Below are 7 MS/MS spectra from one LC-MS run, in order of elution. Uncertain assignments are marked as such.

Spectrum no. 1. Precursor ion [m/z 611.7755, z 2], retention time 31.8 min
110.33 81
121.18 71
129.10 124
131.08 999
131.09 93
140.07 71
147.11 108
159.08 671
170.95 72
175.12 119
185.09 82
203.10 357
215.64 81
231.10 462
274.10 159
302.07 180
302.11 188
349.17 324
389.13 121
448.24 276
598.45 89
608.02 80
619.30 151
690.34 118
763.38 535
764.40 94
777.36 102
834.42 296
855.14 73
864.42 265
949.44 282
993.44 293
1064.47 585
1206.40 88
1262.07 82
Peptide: SADDASEVVSDK
Confidence: near certain
Precursor error: +0.3 ppm; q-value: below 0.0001; Precursor neutral mass: 1221.536 Da; Residues the ladder does not order: S1-A2, S6-V8, S10-D11
Identified fragments:
129.10,y(1)-H2O+
131.08,a(2)+
147.11,y(1)+
159.08,b(2)+
274.10,b(3)+
349.17,y(3)+
389.13,b(4)+
448.24,y(4)+
763.38,y(7)+
834.42,y(8)+
949.44,y(9)+
1064.47,y(10)+

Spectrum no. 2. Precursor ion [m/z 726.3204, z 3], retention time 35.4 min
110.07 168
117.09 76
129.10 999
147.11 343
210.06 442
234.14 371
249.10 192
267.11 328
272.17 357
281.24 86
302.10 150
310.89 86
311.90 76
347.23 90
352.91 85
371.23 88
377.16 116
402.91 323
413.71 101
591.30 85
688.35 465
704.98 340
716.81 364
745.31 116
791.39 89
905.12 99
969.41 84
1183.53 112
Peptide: LKEHMQYC[Carbamidomethyl]M[Oxidation]DHPDEISK
Confidence: toss-up
Could also be: LKEHM[Oxidation]QYC[Carbamidomethyl]MDHPDEISK - toss-up
The site of the modification is ambiguous.
Precursor neutral mass: 2175.939 Da
Identified fragments (top candidate):
110.07,immonium H
129.10,y(1)-H2O+
147.11,y(1)+
234.14,y(2)+
347.23,y(3)+
371.23,b(3)+
591.30,y(5)+
688.35,y(6)+
704.98,precursor-CH4SO+++
745.31,b(11)++

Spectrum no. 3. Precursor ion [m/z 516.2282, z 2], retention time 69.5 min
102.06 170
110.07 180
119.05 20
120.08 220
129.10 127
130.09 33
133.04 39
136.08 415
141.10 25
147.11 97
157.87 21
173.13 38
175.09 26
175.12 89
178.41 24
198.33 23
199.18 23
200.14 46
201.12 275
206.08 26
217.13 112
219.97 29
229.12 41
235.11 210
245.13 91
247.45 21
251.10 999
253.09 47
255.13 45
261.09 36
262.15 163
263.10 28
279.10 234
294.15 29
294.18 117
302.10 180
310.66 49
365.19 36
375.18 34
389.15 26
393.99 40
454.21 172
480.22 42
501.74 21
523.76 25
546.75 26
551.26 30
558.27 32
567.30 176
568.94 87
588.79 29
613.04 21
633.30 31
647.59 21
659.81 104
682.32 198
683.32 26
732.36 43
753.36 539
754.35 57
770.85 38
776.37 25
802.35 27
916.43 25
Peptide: DYADIC[Carbamidomethyl]FK
Confidence: near certain
Precursor error: -1.1 ppm; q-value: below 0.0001; Precursor neutral mass: 1030.442 Da; Residues the ladder does not order: none
Identified fragments:
120.08,immonium F
129.10,y(1)-H2O+
130.09,y(1)-NH3+
133.04,immonium C(cam)
136.08,immonium Y
147.11,y(1)+
201.12,internal DI-CO
229.12,internal DI
235.11,internal YA
251.10,a(2)+
261.09,b(2)-H2O+
279.10,b(2)+
294.18,y(2)+
389.15,internal DIC[Carbamidomethyl]
454.21,y(3)+
567.30,y(4)+
682.32,y(5)+
753.36,y(6)+
916.43,y(7)+

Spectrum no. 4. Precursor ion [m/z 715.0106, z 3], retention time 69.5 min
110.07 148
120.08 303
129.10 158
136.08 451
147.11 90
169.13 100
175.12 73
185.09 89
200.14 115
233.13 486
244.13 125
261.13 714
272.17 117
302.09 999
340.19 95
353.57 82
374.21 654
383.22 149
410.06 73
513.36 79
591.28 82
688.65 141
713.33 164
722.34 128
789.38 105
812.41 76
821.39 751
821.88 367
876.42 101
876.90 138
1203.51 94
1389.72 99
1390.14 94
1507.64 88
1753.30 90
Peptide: M[Oxidation]LLQPELVM[Oxidation]EDVSQDHAR
Confidence: very likely
Precursor error: +0.7 ppm; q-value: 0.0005; Precursor neutral mass: 2142.010 Da; Residues the ladder does not order: M1-L2, P5-V8, M9-D11, S13-D15, H16-A17
Identified fragments:
110.07,immonium H
175.12,y(1)+
233.13,a(2)+
261.13,b(2)+
340.19,internal PEL
374.21,b(3)+
383.22,y(3)+
713.33,y(6)+
789.38,y(14)-CH4SO++
812.41,y(7)+
821.39,y(14)++
876.42,y(15)-H2O++
876.90,y(15)-NH3++
1203.51,y(10)+

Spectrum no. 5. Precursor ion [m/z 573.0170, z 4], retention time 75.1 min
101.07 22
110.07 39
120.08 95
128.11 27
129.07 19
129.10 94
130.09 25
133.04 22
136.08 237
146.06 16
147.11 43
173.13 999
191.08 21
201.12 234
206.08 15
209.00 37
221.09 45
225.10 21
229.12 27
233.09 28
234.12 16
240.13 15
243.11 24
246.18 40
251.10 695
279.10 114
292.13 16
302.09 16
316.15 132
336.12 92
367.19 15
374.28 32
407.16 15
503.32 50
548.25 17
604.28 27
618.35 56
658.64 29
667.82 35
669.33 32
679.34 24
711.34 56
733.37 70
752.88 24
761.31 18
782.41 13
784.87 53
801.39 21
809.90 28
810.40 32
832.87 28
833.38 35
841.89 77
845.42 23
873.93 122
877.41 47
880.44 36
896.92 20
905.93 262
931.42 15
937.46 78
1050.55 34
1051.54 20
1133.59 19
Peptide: SLDYGANFSHM[Oxidation]LGFDDEKVK
Confidence: near certain
Precursor error: -1.3 ppm; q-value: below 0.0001; Precursor neutral mass: 2288.039 Da; Residues the ladder does not order: S1-L2, H10-M11
Identified fragments:
101.07,internal GA-CO
110.07,immonium H
120.08,immonium F
129.07,internal GA
129.10,y(1)-H2O+
130.09,y(1)-NH3+
136.08,immonium Y
147.11,y(1)+
173.13,a(2)+
201.12,b(2)+
221.09,internal YG
225.10,internal SH
229.12,internal LD
243.11,internal GAN
246.18,y(2)+
251.10,internal DY-CO
279.10,internal DY
292.13,internal YGA
316.15,b(3)+
336.12,internal DYG
367.19,y(6)++
374.28,y(3)+
407.16,internal DYGA
503.32,y(4)+
604.28,y(16)+++
618.35,y(5)+
658.64,y(17)+++
667.82,y(11)++
679.34,y(12)-CH4SO++
711.34,y(12)++
733.37,y(6)+
752.88,y(13)-CH4SO++
784.87,y(13)++
809.90,y(14)-CH4SO++
810.40,y(14)-CH4SO++ M+1
833.38,y(14)-NH3++
841.89,y(14)++
845.42,y(15)-CH4SO++
873.93,y(16)-CH4SO++
877.41,y(15)++
880.44,y(7)+
896.92,y(16)-H2O++
905.93,y(16)++
937.46,y(8)+
1050.55,y(9)+
1133.59,y(10)-CH4SO+

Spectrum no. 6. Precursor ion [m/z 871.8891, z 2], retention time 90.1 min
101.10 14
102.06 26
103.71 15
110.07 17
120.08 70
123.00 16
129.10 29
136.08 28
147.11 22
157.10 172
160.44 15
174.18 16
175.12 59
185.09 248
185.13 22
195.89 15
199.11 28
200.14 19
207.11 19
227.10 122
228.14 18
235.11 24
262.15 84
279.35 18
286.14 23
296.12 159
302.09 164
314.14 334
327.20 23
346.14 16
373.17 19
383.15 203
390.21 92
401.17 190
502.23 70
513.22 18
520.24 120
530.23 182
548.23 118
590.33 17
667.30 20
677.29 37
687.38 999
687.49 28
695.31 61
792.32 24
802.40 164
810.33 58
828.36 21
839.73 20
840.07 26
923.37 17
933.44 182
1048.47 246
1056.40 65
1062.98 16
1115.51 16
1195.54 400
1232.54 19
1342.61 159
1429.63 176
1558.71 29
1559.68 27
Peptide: SPESFFDMDPSLQSR
Confidence: near certain
Precursor error: +1.1 ppm; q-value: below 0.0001; Source protein: Decapping 5-like protein (DCP5-L, Q9FH77); Location: 360-374; Protein's organism: Arabidopsis thaliana; Precursor neutral mass: 1741.764 Da; Residues the ladder does not order: S11-L12
Identified fragments:
102.06,immonium E
120.08,immonium F
157.10,a(2)+
175.12,y(1)+
185.09,b(2)+
199.11,internal PE-CO
207.11,internal SF-CO
227.10,internal PE
235.11,internal SF
262.15,y(2)+
286.14,a(3)+
296.12,b(3)-H2O+
314.14,b(3)+
373.17,a(4)+
383.15,b(4)-H2O+
390.21,y(3)+
401.17,b(4)+
520.24,a(5)+
530.23,b(5)-H2O+
548.23,b(5)+
590.33,y(5)+
677.29,b(6)-H2O+
687.38,y(6)+
695.31,b(6)+
792.32,b(7)-H2O+
802.40,y(7)+
810.33,b(7)+
828.36,y(14)++
923.37,b(8)-H2O+
933.44,y(8)+
1048.47,y(9)+
1056.40,b(9)+
1195.54,y(10)+
1342.61,y(11)+
1429.63,y(12)+

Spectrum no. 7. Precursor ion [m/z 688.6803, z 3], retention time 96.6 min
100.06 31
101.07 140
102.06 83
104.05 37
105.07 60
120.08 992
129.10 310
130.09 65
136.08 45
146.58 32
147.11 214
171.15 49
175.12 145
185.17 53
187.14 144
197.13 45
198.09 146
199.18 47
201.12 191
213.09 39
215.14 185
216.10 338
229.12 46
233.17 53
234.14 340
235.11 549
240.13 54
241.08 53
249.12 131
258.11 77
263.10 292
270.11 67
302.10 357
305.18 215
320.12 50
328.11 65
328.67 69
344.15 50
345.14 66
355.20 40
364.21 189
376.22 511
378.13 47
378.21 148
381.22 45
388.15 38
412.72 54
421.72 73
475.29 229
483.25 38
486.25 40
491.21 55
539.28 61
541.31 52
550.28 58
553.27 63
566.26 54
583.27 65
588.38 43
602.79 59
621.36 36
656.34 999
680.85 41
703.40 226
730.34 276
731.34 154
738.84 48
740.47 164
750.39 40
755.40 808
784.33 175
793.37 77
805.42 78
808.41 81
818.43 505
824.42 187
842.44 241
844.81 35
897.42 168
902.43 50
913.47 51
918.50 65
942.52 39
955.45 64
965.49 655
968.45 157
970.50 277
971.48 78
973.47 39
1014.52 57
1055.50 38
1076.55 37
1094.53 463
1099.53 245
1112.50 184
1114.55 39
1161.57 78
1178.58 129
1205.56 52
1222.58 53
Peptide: IRGVDDVSQEFDDLVAASK
Confidence: near certain
Precursor error: +0.9 ppm; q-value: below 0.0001; Source protein: Sugar transport protein 1 (STP1, P23586); Location: 245-263; Protein's organism: Arabidopsis thaliana; Precursor neutral mass: 2063.019 Da; Residues the ladder does not order: I1-D5
Identified fragments:
101.07,immonium Q
102.06,immonium E
120.08,immonium F
129.10,y(1)-H2O+
130.09,y(1)-NH3+
147.11,y(1)+
198.09,internal SQ-H2O
201.12,internal DL-CO
216.10,internal SQ
229.12,internal DL
234.14,y(2)+
235.11,internal FD-CO
258.11,internal QE
263.10,internal FD
305.18,y(3)+
328.67,b(6)++
345.14,internal SQE
376.22,y(4)+
378.13,internal FDD
378.21,b(7)++
412.72,b(8)-H2O++
421.72,b(8)++
475.29,y(5)+
483.25,y(9)++
541.31,b(5)+
550.28,b(10)++
588.38,y(6)+
602.79,y(11)-H2O++
656.34,b(6)+
703.40,y(7)+
738.84,b(13)++
755.40,b(7)+
818.43,y(8)+
824.42,b(8)-H2O+
842.44,b(8)+
965.49,y(9)+
970.50,b(9)+
1094.53,y(10)+
1099.53,b(10)+
1205.56,y(11)-NH3+
1222.58,y(11)+

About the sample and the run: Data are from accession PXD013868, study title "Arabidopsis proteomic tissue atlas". The sample analysed here came from Arabidopsis thaliana. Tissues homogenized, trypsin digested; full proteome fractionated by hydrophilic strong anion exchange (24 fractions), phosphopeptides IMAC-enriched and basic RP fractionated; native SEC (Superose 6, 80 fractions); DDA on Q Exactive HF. Digestion: trypsin. Fragment spectra were generated by HCD and measured on Q Exactive HF.